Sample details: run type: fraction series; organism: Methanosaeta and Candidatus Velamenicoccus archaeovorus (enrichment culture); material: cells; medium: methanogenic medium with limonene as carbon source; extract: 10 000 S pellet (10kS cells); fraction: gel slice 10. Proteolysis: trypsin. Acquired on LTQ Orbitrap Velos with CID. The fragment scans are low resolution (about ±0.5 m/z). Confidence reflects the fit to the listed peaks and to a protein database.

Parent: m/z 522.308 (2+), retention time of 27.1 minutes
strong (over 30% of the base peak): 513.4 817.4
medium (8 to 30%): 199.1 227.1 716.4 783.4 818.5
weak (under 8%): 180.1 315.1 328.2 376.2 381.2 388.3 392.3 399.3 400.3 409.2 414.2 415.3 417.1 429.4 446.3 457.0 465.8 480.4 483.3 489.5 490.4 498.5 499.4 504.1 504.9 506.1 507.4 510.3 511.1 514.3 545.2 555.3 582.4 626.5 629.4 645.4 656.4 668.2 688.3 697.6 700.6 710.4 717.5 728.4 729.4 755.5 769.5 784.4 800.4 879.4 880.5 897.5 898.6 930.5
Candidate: IITAEQLQK
Confidence: very strong
Chemical formula: C46H82N12O15
Calculated monoisotopic mass: 1042.6023 Da
Observed mass: 1042.601 Da
Order not fixed by the main ion series: E5-L7
Labelled peaks:
- 199.1: a2
- 227.1: b2
- 328.2: b3
- 409.2: y7++
- 465.8: y8++
- 510.3: b5-H2O
- 513.4: precursor-H2O++
- 645.4: y5
- 716.4: y6
- 717.5: y6 iso1
- 769.5: b7
- 800.4: y7-NH3
- 817.4: y7
- 818.5: y7 iso1
- 897.5: b8
- 898.6: b8 iso1
- 930.5: y8